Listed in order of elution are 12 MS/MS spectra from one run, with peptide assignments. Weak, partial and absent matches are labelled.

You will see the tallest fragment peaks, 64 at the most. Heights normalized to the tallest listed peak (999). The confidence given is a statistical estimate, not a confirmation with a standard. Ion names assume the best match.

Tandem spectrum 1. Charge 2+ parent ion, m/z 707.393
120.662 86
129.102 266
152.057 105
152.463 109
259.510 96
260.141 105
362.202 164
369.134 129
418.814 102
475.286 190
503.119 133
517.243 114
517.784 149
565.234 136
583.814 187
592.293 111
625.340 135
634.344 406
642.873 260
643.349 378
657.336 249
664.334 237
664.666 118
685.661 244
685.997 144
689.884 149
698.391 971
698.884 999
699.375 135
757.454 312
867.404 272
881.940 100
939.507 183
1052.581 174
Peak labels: 362.202 y3, 475.286 y4, 757.454 y7, 642.873 y11++, 657.336 b5, 939.507 b8, 1052.581 b9, 583.814 b10++, 634.344 b11++, 129.102 y1-H2O, 517.784 b9-H2O++, 625.340 b11-H2O++, 698.391 precursor-H2O++, 698.884 precursor-NH3++
Plausible peptides:
* ERNKEPGKINTK	near certain, 99%
Modified residues: none
Molecular formula: C59H104N20O20
Calculated mass: 1412.7736 Da
From protein: Beta-galactosidase (Amuc_0771, B2UQ71)
Species: Akkermansia muciniphila
Neutral mass: 1412.771 Da

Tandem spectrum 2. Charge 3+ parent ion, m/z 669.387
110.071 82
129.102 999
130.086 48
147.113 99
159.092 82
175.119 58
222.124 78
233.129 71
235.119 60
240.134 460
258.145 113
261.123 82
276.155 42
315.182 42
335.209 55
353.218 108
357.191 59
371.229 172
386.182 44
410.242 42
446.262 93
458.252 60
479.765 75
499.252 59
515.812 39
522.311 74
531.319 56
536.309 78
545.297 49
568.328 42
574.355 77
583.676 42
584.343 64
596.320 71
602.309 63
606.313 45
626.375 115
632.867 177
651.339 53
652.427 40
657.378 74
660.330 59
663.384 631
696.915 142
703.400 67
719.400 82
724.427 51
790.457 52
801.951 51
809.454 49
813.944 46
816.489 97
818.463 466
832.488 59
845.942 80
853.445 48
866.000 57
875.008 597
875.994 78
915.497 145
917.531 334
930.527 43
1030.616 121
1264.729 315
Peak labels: 147.113 y1, 276.155 y2, 446.262 y4, 574.355 y5, 703.400 y6, 816.489 y7, 917.531 y8, 1030.616 y9, 515.812 y9++, 584.343 y10++, 1264.729 y11, 632.867 y11++, 696.915 y12++, 818.463 y14++, 875.008 y15++, 583.676 y15+++, 626.375 y16+++, 258.145 b2, 371.229 b3, 809.454 b14++, 866.000 b15++, 930.527 b16++, 129.102 y1-H2O, 130.086 y1-NH3, 240.134 b2-H2O, 353.218 b3-H2O, 410.242 b4-H2O, 596.320 b5-H2O, 479.765 b8-H2O++, 536.309 b9-H2O++, 663.384 precursor-H2O+++, 235.119 PH internal, 315.182 WK internal, 357.191 LGW internal, 110.071 immonium H, 159.092 immonium W
Plausible peptides:
* EKLGWKPHITLEKGLEK	near certain, 99%
Modified residues: none
Molecular formula: C93H152N24O25
Calculated mass: 2005.1360 Da
From protein: UDP-glucuronate decarboxylase (Amuc_1726, B2UMI8)
Species: Akkermansia muciniphila
Neutral mass: 2005.139 Da

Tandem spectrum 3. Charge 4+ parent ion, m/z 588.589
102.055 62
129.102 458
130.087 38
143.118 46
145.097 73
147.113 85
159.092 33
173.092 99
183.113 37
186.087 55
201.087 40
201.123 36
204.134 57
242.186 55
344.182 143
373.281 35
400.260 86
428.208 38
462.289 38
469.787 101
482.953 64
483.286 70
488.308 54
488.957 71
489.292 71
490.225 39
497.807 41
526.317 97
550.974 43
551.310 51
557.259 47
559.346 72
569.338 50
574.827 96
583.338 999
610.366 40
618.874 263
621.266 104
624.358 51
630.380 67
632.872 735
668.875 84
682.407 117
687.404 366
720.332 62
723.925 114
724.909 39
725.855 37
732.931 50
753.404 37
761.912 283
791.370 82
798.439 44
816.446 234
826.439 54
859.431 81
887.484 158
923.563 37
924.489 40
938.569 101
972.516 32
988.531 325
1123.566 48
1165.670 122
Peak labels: 147.113 y1, 373.281 y3, 488.308 y4, 559.346 y5, 630.380 y6, 687.404 y7, 816.446 y8, 887.484 y9, 988.531 y10, 242.186 b2, 923.563 b8, 462.289 b8++, 497.807 b9++, 526.317 b10++, 1165.670 b11, 583.338 b11++, 632.872 b12++, 682.407 b13++, 732.931 b14++, 488.957 b14+++, 129.102 y1-H2O, 130.087 y1-NH3, 798.439 y8-H2O, 489.292 b9-NH3++, 574.827 b11-NH3++, 624.358 b12-NH3++, 723.925 b14-H2O++, 145.097 TA-CO internal, 173.092 TA internal, 183.113 VT-H2O internal, 201.087 AE internal, 201.123 VT internal, 102.055 immonium E
Plausible peptides:
* KLTDRPIVAGNVVTAEGAADLIK	near certain, 99%
Modified residues: none
Molecular formula: C103H179N29O33
Calculated mass: 2350.3220 Da
From protein: Inosine-5'-monophosphate dehydrogenase (guaB, B2UQ38)
Species: Akkermansia muciniphila
Neutral mass: 2350.327 Da

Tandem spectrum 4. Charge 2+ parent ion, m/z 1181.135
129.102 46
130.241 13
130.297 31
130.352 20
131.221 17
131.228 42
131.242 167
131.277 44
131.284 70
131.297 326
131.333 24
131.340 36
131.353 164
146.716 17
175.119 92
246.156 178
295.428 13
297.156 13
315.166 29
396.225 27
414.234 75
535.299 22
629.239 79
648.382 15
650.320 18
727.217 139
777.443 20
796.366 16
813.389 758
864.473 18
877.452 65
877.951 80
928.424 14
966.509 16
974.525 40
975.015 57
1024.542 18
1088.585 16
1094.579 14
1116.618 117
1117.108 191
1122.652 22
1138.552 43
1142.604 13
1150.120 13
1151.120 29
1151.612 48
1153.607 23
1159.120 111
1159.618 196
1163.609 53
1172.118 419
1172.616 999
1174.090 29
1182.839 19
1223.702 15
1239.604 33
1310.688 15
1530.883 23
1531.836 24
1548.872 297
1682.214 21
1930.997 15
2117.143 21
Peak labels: 175.119 y1, 246.156 y2, 650.320 y6, 813.389 y7, 928.424 y8, 1138.552 y10, 1239.604 y11, 974.525 y17++, 1116.618 y20++, 315.166 b3, 414.234 b4, 1122.652 b10, 1223.702 b11, 1548.872 b14, 796.366 y7-NH3, 1930.997 y17-NH3, 297.156 b3-H2O, 396.225 b4-H2O, 1530.883 b14-H2O, 1531.836 b14-NH3, 1172.118 precursor-H2O++, 1172.616 precursor-NH3++
Plausible peptides:
* EGKVPLQTLRTPIDYGFAEAR	near certain, 99%
Modified residues: none
Molecular formula: C106H169N29O32
Calculated mass: 2360.2488 Da
From protein: Small ribosomal subunit protein uS3 (rpsC, B2UMT3)
Species: Akkermansia muciniphila
Neutral mass: 2360.255 Da

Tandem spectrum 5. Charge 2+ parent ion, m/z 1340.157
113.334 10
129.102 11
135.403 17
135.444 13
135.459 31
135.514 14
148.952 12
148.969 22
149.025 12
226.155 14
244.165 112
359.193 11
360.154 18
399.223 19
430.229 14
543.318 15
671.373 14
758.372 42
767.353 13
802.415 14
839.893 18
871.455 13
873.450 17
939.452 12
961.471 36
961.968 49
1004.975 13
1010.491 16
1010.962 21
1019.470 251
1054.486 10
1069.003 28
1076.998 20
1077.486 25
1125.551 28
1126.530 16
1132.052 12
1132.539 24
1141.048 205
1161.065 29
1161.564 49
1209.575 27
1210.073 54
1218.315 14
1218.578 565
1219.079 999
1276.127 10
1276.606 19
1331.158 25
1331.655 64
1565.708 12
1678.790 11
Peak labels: 244.165 y2, 359.193 y3, 430.229 y4, 543.318 y5, 671.373 y6, 802.415 y7, 873.450 y8, 961.471 y17++, 1141.048 y20++, 399.223 b4, 758.372 b7, 871.455 b8, 939.452 b17++, 1004.975 b18++, 1069.003 b19++, 1125.551 b20++, 1161.065 b21++, 1218.578 b22++, 129.102 y1-H2O, 226.155 y2-H2O, 1132.052 y20-H2O++, 1132.539 y20-NH3++, 1126.530 b11-H2O, 1209.575 b22-H2O++, 1210.073 b22-NH3++, 1331.158 precursor-H2O++, 1331.655 precursor-NH3++, 360.154 DPF internal, 961.968 y17++ iso1, 1161.564 b21++ iso1, 1219.079 b22++ iso1
Plausible peptides:
* LGLDPFDLSGETHRMHAMQLADPK	very likely, 90%
Modified residues: none
Molecular formula: C116H183N33O36S2
Calculated mass: 2678.2945 Da
From protein: Non-specific serine/threonine protein kinase (Amuc_1769, B2UMN1)
Species: Akkermansia muciniphila
Neutral mass: 2678.299 Da

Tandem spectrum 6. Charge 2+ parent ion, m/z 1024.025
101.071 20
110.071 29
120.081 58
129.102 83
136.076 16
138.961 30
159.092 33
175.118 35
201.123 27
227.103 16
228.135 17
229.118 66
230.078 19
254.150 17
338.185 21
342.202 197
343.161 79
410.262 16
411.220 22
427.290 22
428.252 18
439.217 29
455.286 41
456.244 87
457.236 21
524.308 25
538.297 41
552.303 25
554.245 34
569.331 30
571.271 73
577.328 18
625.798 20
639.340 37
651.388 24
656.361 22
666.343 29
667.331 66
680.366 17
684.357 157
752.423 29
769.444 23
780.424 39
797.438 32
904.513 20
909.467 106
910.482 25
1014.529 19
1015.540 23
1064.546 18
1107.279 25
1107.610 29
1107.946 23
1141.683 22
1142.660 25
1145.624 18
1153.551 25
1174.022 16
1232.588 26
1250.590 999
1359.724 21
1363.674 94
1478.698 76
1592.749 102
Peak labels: 175.118 y1, 338.185 y2, 538.297 y4, 651.388 y5, 780.424 y6, 909.467 y7, 1250.590 y10, 625.798 y10++, 1363.674 y11, 1478.698 y12, 1592.749 y13, 229.118 b2, 342.202 b3, 455.286 b4, 569.331 b5, 684.357 b6, 797.438 b7, 1232.588 y10-H2O, 552.303 b5-NH3, 666.343 b6-H2O, 667.331 b6-NH3, 201.123 a2, 427.290 a4, 656.361 a6, 769.444 a7, 227.103 PE internal, 228.135 LN internal, 230.078 ND internal, 343.161 LND internal, 456.244 DLLN internal, 136.076 immonium Y
Plausible peptides:
* IDLLNDIPEDEEISLYR	very likely, 90%
Modified residues: none
Molecular formula: C90H143N21O33
Calculated mass: 2046.0157 Da
From protein: Threonine--tRNA ligase (thrS, B2UMJ4)
Species: Akkermansia muciniphila
Neutral mass: 2046.035 Da

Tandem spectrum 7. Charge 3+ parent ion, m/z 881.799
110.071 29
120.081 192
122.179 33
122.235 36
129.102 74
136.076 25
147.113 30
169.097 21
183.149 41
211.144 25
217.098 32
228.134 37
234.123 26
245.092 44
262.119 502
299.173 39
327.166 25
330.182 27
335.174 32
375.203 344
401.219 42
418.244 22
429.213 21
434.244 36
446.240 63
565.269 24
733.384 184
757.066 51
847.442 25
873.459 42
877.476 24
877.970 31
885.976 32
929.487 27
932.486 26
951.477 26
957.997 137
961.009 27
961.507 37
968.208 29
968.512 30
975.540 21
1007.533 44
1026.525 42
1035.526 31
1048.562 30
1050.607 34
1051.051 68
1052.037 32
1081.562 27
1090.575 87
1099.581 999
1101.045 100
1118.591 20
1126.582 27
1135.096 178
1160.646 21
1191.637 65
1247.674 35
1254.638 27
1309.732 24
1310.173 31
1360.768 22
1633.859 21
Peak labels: 147.113 y1, 335.174 y3, 434.244 y4, 847.442 y7, 1160.646 y10, 1247.674 y11, 1360.768 y12, 1633.859 y14, 885.976 y15++, 929.487 y16++, 957.997 y17++, 1007.533 y18++, 1051.051 y19++, 1099.581 y20++, 1135.096 y21++, 757.066 y21+++, 1191.637 y22++, 262.119 b2, 375.203 b3, 446.240 b4, 873.459 b9, 129.102 y1-H2O, 1090.575 y20-H2O++, 1126.582 y21-NH3++, 245.092 b2-NH3, 429.213 b4-NH3, 968.512 b18-NH3++, 234.123 a2, 418.244 a4, 169.097 AP internal, 228.134 NL internal, 299.173 NLA internal, 565.269 PSVGSH internal, 110.071 immonium H, 120.081 immonium F
Plausible peptides:
* FNLAPSVGSHSWLSSLLRQEVGMK	near certain, 99%
Modified residues: none
Molecular formula: C118H187N33O34S
Calculated mass: 2642.3639 Da
From protein: Peptidase C51 domain-containing protein (Amuc_0614, B2UPH4)
Species: Akkermansia muciniphila
Neutral mass: 2642.375 Da

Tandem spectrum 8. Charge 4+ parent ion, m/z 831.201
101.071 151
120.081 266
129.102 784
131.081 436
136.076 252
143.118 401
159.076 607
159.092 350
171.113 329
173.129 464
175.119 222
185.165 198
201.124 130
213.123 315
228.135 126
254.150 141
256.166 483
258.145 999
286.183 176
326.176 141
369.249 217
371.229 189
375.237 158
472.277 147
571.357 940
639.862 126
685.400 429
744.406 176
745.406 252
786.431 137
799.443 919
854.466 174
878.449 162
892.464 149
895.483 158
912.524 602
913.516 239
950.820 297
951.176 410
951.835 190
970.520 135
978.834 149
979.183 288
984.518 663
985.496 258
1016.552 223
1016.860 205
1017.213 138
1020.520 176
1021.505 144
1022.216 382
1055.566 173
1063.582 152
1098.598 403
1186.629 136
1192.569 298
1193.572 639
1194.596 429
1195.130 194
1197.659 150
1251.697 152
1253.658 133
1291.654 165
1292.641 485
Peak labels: 175.119 y1, 375.237 y3, 571.357 y5, 286.183 y5++, 685.400 y6, 799.443 y7, 912.524 y8, 1098.598 y9, 984.518 y26+++, 1022.216 y27+++, 159.076 b2, 258.145 b3, 371.229 b4, 472.277 b5, 1253.658 b23-NH3++, 131.081 a2, 143.118 AV-CO internal, 171.113 AV internal, 173.129 LS-CO internal, 201.124 LS internal, 228.135 LN internal, 136.076 immonium Y, 159.092 immonium W
Plausible peptides:
* SAVLTGYELGLSRYLKNGSDVWLNNPVVTR	very likely, 90%
Modified residues: none
Molecular formula: C149H237N41O45
Calculated mass: 3320.7517 Da
From protein: Alpha-glucan phosphorylase (Amuc_0235, B2UMC9)
Species: Akkermansia muciniphila
Neutral mass: 3320.775 Da
Probable second peptide in the scan: AALIVGDEFPVMELR/2 at m/z 830.45, with 256.166 b3, 369.249 b4, 744.406 y6, 1020.520 y8, 1192.569 y10

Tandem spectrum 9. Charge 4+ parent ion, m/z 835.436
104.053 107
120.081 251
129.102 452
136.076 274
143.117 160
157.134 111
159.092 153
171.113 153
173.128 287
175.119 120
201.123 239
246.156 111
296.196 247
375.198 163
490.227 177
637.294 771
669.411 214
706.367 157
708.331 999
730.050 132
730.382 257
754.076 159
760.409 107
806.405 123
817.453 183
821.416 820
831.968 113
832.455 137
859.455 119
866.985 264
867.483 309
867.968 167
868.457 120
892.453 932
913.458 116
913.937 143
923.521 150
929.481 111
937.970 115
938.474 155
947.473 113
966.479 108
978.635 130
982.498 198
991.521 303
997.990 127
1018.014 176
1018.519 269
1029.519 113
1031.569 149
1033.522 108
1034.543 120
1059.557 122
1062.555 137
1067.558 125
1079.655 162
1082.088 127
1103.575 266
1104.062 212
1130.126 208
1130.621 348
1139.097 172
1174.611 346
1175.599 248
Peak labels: 175.119 y1, 246.156 y2, 375.198 y3, 490.227 y4, 637.294 y5, 708.331 y6, 821.416 y7, 892.453 y8, 991.521 y9, 1062.555 y10, 201.123 b2, 1103.575 b20++, 1139.097 b21++, 1174.611 b22++, 296.196 b3-H2O, 173.128 a2, 143.117 AV-CO internal, 171.113 AV internal, 120.081 immonium F, 136.076 immonium Y
Plausible peptides:
* LSIPEDKVFVNIEKYGNTSAAAVAIAFDEAR	very likely, 90%
Modified residues: none
Molecular formula: C150H236N38O48
Calculated mass: 3337.7194 Da
From protein: Beta-ketoacyl-[acyl-carrier-protein] synthase III (fabH, B2UPJ0)
Species: Akkermansia muciniphila
Neutral mass: 3337.715 Da

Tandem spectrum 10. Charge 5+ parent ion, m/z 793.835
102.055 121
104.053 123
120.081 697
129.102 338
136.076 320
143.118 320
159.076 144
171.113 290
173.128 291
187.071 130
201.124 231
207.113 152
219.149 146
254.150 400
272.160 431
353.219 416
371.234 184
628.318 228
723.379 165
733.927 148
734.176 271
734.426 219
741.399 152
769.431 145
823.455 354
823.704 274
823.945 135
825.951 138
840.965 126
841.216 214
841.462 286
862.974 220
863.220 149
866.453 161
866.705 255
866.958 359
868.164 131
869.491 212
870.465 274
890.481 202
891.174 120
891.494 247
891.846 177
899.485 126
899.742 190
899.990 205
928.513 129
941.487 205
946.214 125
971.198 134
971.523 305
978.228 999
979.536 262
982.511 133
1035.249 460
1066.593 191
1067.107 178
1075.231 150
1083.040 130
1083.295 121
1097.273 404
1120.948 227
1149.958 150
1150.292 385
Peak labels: 723.379 y6, 941.487 y8, 769.431 y14++, 869.491 y16++, 978.228 y27+++, 1035.249 y29+++, 1097.273 y31+++, 1120.948 y32+++, 1149.958 y33+++, 171.113 b2, 272.160 b3, 371.234 b4, 971.198 b29+++, 129.102 y1-H2O, 254.150 b3-H2O, 353.219 b4-H2O, 143.118 a2, 159.076 SA internal, 173.128 VT-CO internal, 187.071 GE internal, 201.124 VT internal, 102.055 immonium E, 120.081 immonium F, 136.076 immonium Y, 1150.292 y33+++ iso1
Plausible peptides:
* AVTVFSAGEGNPYASIRIPALLSIGKGQLLAFAEGRYK	very likely, 90%
Modified residues: none
Molecular formula: C182H290N48O51
Calculated mass: 3964.1575 Da
From protein: exo-alpha-sialidase (Amuc_0625, B2UPI5)
Species: Akkermansia muciniphila
Neutral mass: 3964.139 Da

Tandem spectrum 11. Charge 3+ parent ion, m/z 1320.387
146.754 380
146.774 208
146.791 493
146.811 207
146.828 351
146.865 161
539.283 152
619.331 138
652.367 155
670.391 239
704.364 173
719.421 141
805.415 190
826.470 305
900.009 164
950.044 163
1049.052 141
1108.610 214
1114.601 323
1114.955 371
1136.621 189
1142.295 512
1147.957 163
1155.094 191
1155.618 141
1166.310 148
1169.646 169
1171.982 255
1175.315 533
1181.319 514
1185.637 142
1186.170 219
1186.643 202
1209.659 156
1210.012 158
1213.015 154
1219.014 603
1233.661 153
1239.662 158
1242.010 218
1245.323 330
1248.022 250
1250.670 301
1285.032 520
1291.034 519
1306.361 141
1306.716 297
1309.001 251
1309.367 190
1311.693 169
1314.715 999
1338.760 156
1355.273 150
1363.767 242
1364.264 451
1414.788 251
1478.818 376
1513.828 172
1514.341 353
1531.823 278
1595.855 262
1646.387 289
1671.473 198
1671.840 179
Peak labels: 619.331 y6, 1338.760 b13, 719.421 b14++, 826.470 b16++, 900.009 b17++, 1185.637 b23++, 1363.767 b26++, 1513.828 b29++, 539.283 b6-NH3, 652.367 b7-NH3, 1355.273 b26-NH3++, 1314.715 precursor-NH3+++, 1364.264 b26++ iso1, 1514.341 b29++ iso1
Plausible peptides:
* LLGNGTLTKNLNVVVDFVSASAREKVTQAGGTVTVLSEA	toss-up, 60%
Neutral mass: 3958.139 Da

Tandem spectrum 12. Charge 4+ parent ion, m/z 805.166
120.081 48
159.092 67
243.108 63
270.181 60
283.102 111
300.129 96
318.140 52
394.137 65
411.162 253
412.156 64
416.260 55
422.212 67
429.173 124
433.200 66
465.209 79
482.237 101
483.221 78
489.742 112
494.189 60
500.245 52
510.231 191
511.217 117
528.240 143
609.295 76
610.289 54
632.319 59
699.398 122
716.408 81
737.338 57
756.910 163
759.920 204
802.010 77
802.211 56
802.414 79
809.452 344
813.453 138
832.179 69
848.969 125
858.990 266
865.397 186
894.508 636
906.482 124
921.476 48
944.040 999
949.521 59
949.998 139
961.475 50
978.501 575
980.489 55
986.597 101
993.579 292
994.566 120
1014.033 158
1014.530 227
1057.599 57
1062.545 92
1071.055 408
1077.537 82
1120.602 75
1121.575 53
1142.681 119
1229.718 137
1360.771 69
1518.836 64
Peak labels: 699.398 y12++, 756.910 y13++, 813.453 y14++, 848.969 y15++, 906.482 y16++, 949.998 y17++, 978.501 y18++, 1014.033 y19++, 1071.055 y20++, 1120.602 y21++, 422.212 b4, 737.338 b6, 865.397 b7, 433.200 b7++, 489.742 b8++, 1077.537 b9, 1062.545 y20-NH3++, 243.108 NAG internal, 159.092 immonium W, 1014.530 y19++ iso1
Plausible peptides:
* ANHVWEQLVNAGSDAIDEIIAEASKPRQR	very likely, 90%
Modified residues: none
Molecular formula: C138H221N43O46
Calculated mass: 3216.6276 Da
From protein: Vitamin B12-dependent ribonucleotide reductase (Amuc_1970, B2UNR7)
Species: Akkermansia muciniphila
Neutral mass: 3216.635 Da
Probable second peptide in the scan: EGNQVVAVVSAMSGVTDKLIGLAR/3 at m/z 805.44, with 416.260 y4, 429.173 b4, 528.240 b5, 986.597 y9, 1142.681 y11, 1229.718 y12, 1518.836 y15

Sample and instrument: Organism of origin: Akkermansia muciniphila ATCC BAA-835. Recorded for this sample: strain: MucT (ATCC BAA-835); material: cells; medium: basal medium; treatment: vehicle control; time: 21 h. Proteins were proteolysed with trypsin. Spectra from Orbitrap Exploris 480, fragmentation method HCD.